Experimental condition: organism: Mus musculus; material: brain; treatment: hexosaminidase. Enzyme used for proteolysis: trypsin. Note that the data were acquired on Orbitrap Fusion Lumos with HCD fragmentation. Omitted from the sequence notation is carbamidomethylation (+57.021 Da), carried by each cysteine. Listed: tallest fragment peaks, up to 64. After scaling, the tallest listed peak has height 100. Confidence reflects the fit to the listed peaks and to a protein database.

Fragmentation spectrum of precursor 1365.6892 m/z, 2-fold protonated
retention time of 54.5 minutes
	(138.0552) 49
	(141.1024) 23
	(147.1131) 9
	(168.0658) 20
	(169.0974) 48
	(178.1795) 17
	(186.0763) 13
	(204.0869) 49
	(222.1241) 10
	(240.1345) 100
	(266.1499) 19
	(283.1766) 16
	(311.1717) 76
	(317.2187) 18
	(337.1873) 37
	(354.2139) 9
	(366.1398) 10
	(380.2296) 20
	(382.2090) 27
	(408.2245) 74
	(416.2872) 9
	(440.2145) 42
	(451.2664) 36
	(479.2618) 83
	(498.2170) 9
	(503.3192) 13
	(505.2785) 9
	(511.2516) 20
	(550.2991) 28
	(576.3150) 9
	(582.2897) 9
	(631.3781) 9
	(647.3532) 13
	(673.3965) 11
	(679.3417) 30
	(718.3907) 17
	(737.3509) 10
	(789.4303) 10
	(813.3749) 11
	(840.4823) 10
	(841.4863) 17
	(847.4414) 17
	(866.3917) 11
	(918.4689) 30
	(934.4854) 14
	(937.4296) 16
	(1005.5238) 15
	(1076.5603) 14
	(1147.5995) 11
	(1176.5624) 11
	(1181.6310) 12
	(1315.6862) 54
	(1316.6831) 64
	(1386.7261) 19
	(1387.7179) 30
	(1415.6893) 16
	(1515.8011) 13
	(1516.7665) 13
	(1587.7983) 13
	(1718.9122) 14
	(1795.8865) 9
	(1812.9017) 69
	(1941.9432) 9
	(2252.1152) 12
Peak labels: nothing assigned
Likeliest peptide: no reliable match
Neutral mass: 2729.364 Da